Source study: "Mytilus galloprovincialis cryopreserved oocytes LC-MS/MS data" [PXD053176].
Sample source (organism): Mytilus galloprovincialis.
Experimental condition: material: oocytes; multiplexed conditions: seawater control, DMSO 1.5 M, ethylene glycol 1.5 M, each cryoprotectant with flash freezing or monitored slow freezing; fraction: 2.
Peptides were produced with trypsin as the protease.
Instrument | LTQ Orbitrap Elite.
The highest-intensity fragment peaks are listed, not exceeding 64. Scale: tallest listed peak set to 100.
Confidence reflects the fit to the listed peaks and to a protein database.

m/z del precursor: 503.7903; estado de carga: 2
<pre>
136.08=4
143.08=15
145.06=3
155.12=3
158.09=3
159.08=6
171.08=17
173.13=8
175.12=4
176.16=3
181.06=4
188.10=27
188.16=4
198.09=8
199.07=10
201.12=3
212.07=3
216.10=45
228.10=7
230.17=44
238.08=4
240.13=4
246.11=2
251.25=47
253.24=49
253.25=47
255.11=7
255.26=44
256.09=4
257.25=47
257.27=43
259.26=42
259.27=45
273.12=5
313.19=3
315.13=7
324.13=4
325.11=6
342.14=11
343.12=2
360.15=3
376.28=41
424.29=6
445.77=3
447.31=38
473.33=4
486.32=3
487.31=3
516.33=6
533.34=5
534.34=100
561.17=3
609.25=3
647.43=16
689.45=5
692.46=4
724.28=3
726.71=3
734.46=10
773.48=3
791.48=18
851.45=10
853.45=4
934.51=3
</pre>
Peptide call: NTGSISAK(tmt)
ID confidence: 0.99
Formula: C39[13C]4H76N11[15N]O15 | Error: +0.3 ppm | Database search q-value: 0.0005 | Source protein: dolichyl-diphosphooligosaccharide--protein glycotransferase (MGAL_10B040928, A0A8B6GD52) | Residues: 668-675 | Observed mass: 1005.566 Da
Annotation: 188.10 a2; 198.09 b2-H2O; 199.07 b2-NH3; 216.10 b2; 228.10 int. TGS-H2O; 230.17 whole tag; 246.11 int. TGS; 255.11 b3-H2O; 256.09 b3-NH3; 273.12 b3; 342.14 b4-H2O; 343.12 b4-NH3; 360.15 b4; 376.28 y1; 447.31 y2; 516.33 y3-H2O; 534.34 y3; 647.43 y4; 734.46 y5; 773.48 y6-H2O; 791.48 y6